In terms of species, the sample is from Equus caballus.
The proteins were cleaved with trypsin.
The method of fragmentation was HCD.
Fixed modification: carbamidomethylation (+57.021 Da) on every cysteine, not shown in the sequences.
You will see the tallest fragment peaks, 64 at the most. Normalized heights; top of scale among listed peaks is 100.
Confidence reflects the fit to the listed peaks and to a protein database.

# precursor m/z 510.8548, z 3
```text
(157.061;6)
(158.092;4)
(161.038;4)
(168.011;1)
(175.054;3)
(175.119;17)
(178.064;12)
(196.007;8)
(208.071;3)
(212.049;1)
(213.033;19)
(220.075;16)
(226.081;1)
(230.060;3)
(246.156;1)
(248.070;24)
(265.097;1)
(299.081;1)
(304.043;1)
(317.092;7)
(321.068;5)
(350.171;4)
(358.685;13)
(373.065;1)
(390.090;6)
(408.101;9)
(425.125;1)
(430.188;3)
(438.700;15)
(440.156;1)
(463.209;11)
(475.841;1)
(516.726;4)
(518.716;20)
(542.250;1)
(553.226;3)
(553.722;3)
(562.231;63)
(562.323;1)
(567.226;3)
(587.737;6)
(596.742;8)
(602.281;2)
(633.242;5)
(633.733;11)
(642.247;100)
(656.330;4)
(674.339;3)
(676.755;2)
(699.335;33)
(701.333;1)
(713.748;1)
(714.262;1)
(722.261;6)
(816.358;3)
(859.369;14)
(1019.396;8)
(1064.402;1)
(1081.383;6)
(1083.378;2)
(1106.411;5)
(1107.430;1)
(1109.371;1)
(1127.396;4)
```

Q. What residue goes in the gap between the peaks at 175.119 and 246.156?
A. The gap is 71.037, which matches alanine (A), residue mass 71.037.

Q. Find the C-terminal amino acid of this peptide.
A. R (arginine).

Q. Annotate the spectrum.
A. 158.09 y(1)-NH3, 175.12 y(1), 220.08 a(2), 230.06 b(2)-H2O, 246.16 y(2), 248.07 b(2), 321.07 int. CC, 350.17 y(6)-NH3++, 358.69 y(6)++, 390.09 b(3)-H2O, 408.10 b(3), 430.19 y(7)-NH3++, 438.70 y(7)++, 463.21 y(4), 518.72 y(8)++, 542.25 int. PRGCA, 553.23 y(9)-H2O++, 553.72 y(9)-NH3++, 562.23 y(9)++, 602.28 y(5)-NH3, 633.24 y(10)-H2O++, 633.73 y(10)-NH3++, 642.25 y(10)++, 699.34 y(6)-NH3, 713.75 y(11)-NH3++, 722.26 y(11)++, 859.37 y(7)-NH3, 1019.40 y(8)-NH3

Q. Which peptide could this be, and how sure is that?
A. {"SCCSCCPRGCAR": "99%"}

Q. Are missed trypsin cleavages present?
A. The count is 1, after R8.

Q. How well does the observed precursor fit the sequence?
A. The theoretical m/z is 510.8544, which gives an error of +0.7 ppm.